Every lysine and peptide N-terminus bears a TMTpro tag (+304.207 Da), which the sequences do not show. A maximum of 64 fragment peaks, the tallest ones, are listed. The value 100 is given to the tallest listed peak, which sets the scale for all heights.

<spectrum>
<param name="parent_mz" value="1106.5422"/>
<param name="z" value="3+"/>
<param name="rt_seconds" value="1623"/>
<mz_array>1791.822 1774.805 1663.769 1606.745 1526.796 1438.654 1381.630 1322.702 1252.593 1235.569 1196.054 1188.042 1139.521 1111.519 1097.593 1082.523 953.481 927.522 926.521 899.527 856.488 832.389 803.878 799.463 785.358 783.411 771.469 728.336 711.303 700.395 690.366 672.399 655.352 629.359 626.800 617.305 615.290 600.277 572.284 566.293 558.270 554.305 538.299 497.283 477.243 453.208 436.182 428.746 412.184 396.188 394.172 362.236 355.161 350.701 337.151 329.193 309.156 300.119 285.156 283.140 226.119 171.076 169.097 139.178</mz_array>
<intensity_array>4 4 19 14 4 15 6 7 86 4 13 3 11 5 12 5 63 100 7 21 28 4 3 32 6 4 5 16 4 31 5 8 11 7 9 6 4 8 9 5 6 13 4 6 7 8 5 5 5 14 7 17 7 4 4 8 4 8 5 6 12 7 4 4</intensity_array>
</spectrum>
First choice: GPP(ox)GAVGAP(ox)GPQGFQGPAGEP(ox)GEP(ox)GQTGPAGPR
Estimated probability: 70%
Measured neutral mass: 3316.605 Da
Identified fragments:
internal-PA 169.097
internal-P(ox)G 171.076
internal-PQ 226.119
internal-GPQ 283.140
internal-GAVG 285.156
internal-GEP(ox) 300.119
y3 329.193
internal-PAGE 355.161
b1 362.236
internal-P(ox)GPQ 396.188
internal-P(ox)GPQG 453.208
y10 2+ 477.243
y5 497.283
y6 554.305
internal-PQGFQ 558.270
internal-P(ox)GPQGF 600.277
internal-PQGFQG 615.290
y13 2+ 626.800
b4 629.359
y7 655.352
a5 672.399
b5 700.395
a6 771.469
y8 783.411
b6 799.463
y17 2+ 803.878
y18 2+ 832.389
b7 856.488
a8 899.527
b8 927.522
y10 953.481
y11 1082.523
b10 1097.593
y25 2+ 1196.054
y13-NH3 1235.569
y13 1252.593
b12 1322.702
y14 1381.630
y15 1438.654
b14 1526.796
y17 1606.745
y18 1663.769
y19-NH3 1774.805
y19 1791.822

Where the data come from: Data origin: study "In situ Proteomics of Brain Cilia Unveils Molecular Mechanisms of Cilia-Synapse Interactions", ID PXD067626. The biological source of the sample is Mus musculus. Sample details: extract: streptavidin-enriched biotinylated proteins; fraction: fraction 3. The peptides come from proteins digested with trypsin. The fragments were produced by HCD.